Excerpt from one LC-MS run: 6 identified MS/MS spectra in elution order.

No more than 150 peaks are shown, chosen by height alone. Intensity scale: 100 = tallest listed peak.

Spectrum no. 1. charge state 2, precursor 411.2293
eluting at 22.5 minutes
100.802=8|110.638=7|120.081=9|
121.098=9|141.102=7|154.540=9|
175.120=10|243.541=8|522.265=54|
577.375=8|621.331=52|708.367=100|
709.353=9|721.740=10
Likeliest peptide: ISVFAER, 0.99
Chemical formula: C37H60N10O11
Intensity explained: 75%
What each peak is: 120.081: imm F; 175.120: y(1)+; 522.265: y(4)+; 621.331: y(5)+; 708.367: y(6)+

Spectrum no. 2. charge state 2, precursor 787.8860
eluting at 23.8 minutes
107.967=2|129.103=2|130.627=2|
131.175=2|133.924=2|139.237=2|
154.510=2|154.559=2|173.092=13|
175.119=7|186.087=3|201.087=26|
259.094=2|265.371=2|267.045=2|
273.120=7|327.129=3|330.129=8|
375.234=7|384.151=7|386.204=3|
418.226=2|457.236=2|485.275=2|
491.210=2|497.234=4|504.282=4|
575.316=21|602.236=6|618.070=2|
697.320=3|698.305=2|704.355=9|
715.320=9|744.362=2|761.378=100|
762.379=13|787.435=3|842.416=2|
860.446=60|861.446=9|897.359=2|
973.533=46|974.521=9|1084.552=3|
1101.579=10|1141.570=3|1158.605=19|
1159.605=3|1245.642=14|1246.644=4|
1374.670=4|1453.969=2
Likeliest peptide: AEESGQLVGEAETVR, 0.99
Chemical formula: C64H107N19O27
Intensity explained: 87%
What each peak is: 173.092: a(2)+; 175.119: y(1)+; 186.087: internal GQ; 201.087: b(2)+; 259.094: internal EE; 273.120: internal SGQ; 330.129: b(3)+; 375.234: y(3)+; 386.204: internal SGQL; 504.282: y(4)+; 575.316: y(5)+; 602.236: b(6)+; 697.320: b(7)-H2O+; 698.305: b(7)-NH3+; 704.355: y(6)+; 715.320: b(7)+; 744.362: y(7)-NH3+; 761.378: y(7)+; 762.379: y(7)+ isotope; 860.446: y(8)+; 861.446: y(8)+ isotope; 973.533: y(9)+; 1084.552: y(10)-NH3+; 1101.579: y(10)+; 1141.570: y(11)-NH3+; 1158.605: y(11)+; 1159.605: y(11)+ isotope; 1245.642: y(12)+; 1246.644: y(12)+ isotope; 1374.670: y(13)+

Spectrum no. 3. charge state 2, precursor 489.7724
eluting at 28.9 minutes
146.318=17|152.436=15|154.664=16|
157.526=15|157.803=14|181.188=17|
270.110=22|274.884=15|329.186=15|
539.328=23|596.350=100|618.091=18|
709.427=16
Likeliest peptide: DGPLGPIGPR, 0.90
Chemical formula: C43H71N13O13
Intensity explained: 53%
What each peak is: 270.110: b(3)+; 539.328: y(5)+; 596.350: y(6)+; 709.427: y(7)+

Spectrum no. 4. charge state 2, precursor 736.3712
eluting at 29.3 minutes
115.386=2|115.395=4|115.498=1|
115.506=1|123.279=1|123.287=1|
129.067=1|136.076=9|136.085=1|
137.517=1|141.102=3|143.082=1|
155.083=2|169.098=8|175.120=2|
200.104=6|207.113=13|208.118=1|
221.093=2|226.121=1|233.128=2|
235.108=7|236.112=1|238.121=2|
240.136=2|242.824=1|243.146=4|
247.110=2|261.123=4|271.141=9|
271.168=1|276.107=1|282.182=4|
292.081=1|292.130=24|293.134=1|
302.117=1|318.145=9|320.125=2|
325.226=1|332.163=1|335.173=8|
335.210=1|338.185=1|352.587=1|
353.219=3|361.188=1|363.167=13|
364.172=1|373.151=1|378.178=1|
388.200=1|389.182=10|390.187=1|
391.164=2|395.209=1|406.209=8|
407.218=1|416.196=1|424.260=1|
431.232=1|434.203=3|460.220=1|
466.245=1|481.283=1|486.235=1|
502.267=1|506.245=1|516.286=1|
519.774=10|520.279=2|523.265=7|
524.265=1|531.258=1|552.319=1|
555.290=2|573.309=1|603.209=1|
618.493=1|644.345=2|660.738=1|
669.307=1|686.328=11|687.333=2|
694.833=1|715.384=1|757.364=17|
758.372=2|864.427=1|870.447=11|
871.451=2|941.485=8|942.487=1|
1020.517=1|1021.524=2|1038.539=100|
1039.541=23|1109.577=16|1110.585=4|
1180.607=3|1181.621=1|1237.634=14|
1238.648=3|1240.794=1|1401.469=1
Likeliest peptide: AYGAAPALAYGAGYR, 0.99
Chemical formula: C68H98N18O19
Intensity explained: 82%
What each peak is: 129.067: internal GA; 136.076: imm Y; 141.102: internal AP-CO; 143.082: internal AA; 169.098: internal AP; 175.120: y(1)+; 200.104: internal GAA; 207.113: a(2)+; 208.118: a(2)+ isotope; 221.093: internal YG; 235.108: b(2)+; 236.112: b(2)+ isotope; 240.136: internal AAP; 282.182: internal PAL; 292.130: b(3)+; 293.134: b(3)+ isotope; 335.173: a(4)+; 338.185: y(2)+; 353.219: internal APAL; 363.167: b(4)+; 364.172: b(4)+ isotope; 378.178: y(3)-NH3+; 395.209: y(3)+; 406.209: a(5)+; 416.196: b(5)-H2O+; 434.203: b(5)+; 466.245: y(4)+; 516.286: internal PALAY; 519.774: y(10)++; 520.279: y(10)++ isotope; 523.265: y(5)+; 524.265: y(5)+ isotope; 531.258: b(6)+; 555.290: y(11)++; 573.309: internal PALAYG; 669.307: y(6)-NH3+; 686.328: y(6)+; 687.333: y(6)+ isotope; 715.384: b(8)+; 757.364: y(7)+; 758.372: y(7)+ isotope; 870.447: y(8)+; 871.451: y(8)+ isotope; 941.485: y(9)+; 942.487: y(9)+ isotope; 1038.539: y(10)+; 1039.541: y(10)+ isotope; 1109.577: y(11)+; 1110.585: y(11)+ isotope; 1180.607: y(12)+; 1181.621: y(12)+ isotope; 1237.634: y(13)+; 1238.648: y(13)+ isotope

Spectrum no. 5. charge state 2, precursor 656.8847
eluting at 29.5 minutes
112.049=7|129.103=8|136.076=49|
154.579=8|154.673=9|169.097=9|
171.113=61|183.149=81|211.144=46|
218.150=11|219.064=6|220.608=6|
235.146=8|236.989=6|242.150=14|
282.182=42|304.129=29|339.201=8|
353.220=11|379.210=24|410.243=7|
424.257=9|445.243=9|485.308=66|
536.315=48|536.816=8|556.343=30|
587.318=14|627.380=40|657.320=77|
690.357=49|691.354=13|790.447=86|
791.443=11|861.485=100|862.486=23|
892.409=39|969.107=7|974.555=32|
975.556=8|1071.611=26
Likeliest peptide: VAAPLAYAAPAVAK, 0.99
Chemical formula: C62H101N15O16
Intensity explained: 73%
What each peak is: 129.103: y(1)-H2O+; 136.076: imm Y; 169.097: internal AP; 171.113: b(2)+; 183.149: internal PL-CO; 211.144: internal PL; 218.150: y(2)+; 242.150: b(3)+; 282.182: internal APL; 339.201: b(4)+; 353.220: internal AAPL; 445.243: internal PLAY; 485.308: y(5)+; 536.315: y(11)++; 536.816: y(11)++ isotope; 556.343: y(6)+; 587.318: internal PLAYAA; 627.380: y(7)+; 790.447: y(8)+; 861.485: y(9)+; 862.486: y(9)+ isotope; 974.555: y(10)+; 975.556: y(10)+ isotope; 1071.611: y(11)+

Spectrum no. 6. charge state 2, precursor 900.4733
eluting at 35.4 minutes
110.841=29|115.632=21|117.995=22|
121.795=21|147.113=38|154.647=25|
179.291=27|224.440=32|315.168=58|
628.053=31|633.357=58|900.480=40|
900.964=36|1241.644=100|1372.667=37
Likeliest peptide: VTNLMAGEHLTPEFLK, 0.90
Chemical formula: C81H130N20O24S
Intensity explained: 51%
What each peak is: 147.113: y(1)+; 315.168: b(3)+; 633.357: y(5)+; 1241.644: y(11)+; 1372.667: y(12)+

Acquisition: The sample analysed here came from Periplaneta americana. Brain lysate in urea/thiourea buffer, TCEP/DTT reduction, trypsin digestion, desalting; EASY-nLC 1200 with PepMap C18 50 cm column, 60 min gradient; Q Exactive Plus Orbitrap, m/z 350-2000. Experimental condition: material: brain tissue; treatment: commercial pesticide (Laxman Rekha). The protease here was trypsin. The spectra were recorded with HCD fragmentation.